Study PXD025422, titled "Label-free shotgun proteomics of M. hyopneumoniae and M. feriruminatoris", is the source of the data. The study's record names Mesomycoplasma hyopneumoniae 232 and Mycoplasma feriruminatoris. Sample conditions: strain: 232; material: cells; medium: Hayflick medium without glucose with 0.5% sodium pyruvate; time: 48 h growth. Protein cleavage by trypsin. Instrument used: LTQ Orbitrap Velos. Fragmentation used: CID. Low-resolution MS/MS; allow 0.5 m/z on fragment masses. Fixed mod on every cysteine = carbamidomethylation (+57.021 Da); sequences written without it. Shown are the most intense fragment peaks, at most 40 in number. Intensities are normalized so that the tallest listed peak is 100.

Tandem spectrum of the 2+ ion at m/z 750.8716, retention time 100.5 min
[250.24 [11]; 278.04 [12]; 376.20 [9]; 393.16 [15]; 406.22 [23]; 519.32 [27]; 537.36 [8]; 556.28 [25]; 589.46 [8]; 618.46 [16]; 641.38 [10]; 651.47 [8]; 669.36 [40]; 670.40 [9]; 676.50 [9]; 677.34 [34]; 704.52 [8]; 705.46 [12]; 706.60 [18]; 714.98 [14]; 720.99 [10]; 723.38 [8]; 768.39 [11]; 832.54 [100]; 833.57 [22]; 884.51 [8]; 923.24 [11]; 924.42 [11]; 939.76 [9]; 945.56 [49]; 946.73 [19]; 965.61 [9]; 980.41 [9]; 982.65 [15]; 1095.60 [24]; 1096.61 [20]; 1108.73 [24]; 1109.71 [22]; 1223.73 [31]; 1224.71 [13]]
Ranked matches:
#1 NYDYIVDVLMQK: 0.99
Elemental formula: C68H105N15O21S; Calculated monoisotopic mass: 1499.7330 Da; Explained intensity: 72%; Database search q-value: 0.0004; Observed mass: 1499.729 Da; Termini: one end was not made by the enzyme; Residues whose order the peaks leave open: N1-Y2, M10-K12
Fragment ions:
250.24 a2
278.04 b2
376.20 b3-NH3
393.16 b3
406.22 y3
519.32 y4
556.28 b4
618.46 y5
641.38 a5
651.47 b5-H2O
669.36 b5
670.40 b5 isotope
768.39 b6
832.54 y7
833.57 y7 isotope
945.56 y8
946.73 y8 isotope
982.65 b8
1095.60 b9
1096.61 b9 isotope
1108.73 y9
1223.73 y10
1224.71 y10 isotope